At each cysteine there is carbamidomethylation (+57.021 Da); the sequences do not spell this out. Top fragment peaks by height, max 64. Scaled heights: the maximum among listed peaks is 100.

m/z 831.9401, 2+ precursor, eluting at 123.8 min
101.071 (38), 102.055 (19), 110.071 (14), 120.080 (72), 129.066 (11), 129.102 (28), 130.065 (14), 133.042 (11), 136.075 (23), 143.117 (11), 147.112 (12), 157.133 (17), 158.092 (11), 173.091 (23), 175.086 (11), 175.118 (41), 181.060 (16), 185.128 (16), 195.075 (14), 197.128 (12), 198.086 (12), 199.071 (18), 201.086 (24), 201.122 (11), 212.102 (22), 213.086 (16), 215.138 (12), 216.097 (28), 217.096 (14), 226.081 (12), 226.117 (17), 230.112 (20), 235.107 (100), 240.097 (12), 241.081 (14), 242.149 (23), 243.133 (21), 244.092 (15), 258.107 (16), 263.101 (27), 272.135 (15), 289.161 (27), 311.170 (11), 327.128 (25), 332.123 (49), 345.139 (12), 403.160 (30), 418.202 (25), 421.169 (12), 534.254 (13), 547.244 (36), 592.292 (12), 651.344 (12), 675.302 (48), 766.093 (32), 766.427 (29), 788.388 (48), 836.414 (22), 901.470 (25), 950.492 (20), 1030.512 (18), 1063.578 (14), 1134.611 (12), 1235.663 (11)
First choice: EAVQTALALDESLFR [very high, 99%]
Modifications: none
Formula: C73H119N19O25
Theoretical neutral mass: 1661.8625 Da
Intensity explained: 21%
From protein: RRM domain-containing protein (Bm2265, A0A4E9FHQ5)
Location: 179-193
Neutral mass: 1661.866 Da
Explained peaks: 101.071 -> imm(Q) | 102.055 -> a1+ | 120.080 -> imm(F) | 158.092 -> y1-NH3+ | 173.091 -> a2+ | 175.118 -> y1+ | 201.086 -> b2+ | 651.344 -> y5+ | 950.492 -> y8+ | 1063.578 -> y9+ | 1134.611 -> y10+ | 1235.663 -> y11+
Likely co-fragmented peptide: DFSALESQLQDTQELLQEENR/3 at m/z 831.73, with 263.101 -> b2+ | 289.161 -> y2+ | 418.202 -> y3+ | 421.169 -> b4+ | 534.254 -> b5+ | 547.244 -> y4+ | 675.302 -> y5+ | 788.388 -> y6+ | 901.470 -> y7+ | 1030.512 -> y8+

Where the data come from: Sample from Brugia malayi. Experimental condition: material: microfilariae; time: microfilariae; treatment: PNGase F deglycosylation in 18O water; extract: total tryptic peptides (no enrichment). The peptides come from proteins digested with trypsin. The instrument in this experiment was Q Exactive; ions were fragmented by HCD.